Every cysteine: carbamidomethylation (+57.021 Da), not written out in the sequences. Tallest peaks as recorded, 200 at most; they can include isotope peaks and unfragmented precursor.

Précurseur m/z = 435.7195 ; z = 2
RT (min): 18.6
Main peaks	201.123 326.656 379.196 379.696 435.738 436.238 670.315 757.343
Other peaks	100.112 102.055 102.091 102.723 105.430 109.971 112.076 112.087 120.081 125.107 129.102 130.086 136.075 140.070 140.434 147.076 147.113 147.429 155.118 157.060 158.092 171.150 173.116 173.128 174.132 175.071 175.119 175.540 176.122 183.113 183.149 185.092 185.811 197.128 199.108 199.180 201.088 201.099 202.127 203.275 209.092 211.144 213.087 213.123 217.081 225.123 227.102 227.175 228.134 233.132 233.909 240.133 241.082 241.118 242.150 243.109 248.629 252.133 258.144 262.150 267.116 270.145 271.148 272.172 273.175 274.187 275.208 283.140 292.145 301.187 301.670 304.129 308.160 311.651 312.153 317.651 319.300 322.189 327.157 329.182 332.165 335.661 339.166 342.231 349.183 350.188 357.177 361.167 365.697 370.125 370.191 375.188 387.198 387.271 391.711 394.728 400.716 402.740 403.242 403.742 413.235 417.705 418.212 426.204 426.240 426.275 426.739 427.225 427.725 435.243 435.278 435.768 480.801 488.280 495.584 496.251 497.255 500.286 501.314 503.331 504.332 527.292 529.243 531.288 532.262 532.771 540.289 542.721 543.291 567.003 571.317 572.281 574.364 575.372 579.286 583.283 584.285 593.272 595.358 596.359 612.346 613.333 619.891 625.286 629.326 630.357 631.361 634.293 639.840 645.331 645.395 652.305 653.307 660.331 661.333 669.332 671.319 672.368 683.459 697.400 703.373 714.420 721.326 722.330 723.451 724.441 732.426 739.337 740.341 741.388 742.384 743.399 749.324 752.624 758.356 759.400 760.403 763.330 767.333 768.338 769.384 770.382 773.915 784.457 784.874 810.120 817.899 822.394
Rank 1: LSSSFSSR
ID confidence: 0.99
Lower-ranked matches: none
Calculated mass: 869.4243 Da; Mass error: +0.2 ppm; Observed mass: 869.424 Da; Residues whose order the peaks leave open: none
Annotation: 112.087 is immonium R-NH3, 120.081 is immonium F, 147.076 is internal-SS-CO, 157.060 is internal-SS-H2O, 158.092 is y1-NH3, 173.128 is a2, 174.132 is a2 iso1, 175.071 is internal-SS, 175.119 is y1, 176.122 is y1 iso1, 183.113 is b2-H2O, 201.123 is b2, 202.127 is b2 iso1, 248.629 is y4²⁺, 262.150 is y2, 270.145 is b3-H2O, 271.148 is b3-H2O iso1, 283.140 is y5-H2O²⁺, 292.145 is y5²⁺, 326.656 is y6-H2O²⁺, 327.157 is y6-H2O²⁺ iso1, 335.661 is y6²⁺, 349.183 is y3, 350.188 is y3 iso1, 357.177 is b4-H2O, 375.188 is b4, 496.251 is y4, 497.255 is y4 iso1, 583.283 is y5, 584.285 is y5 iso1, 652.305 is y6-H2O, 653.307 is y6-H2O iso1, 670.315 is y6, 671.319 is y6 iso1, 739.337 is y7-H2O, 740.341 is y7-H2O iso1, 757.343 is y7

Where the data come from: Experimental condition: run type: standard. The technique used to fragment the peptides was HCD. Origin: chemical peptide synthesis.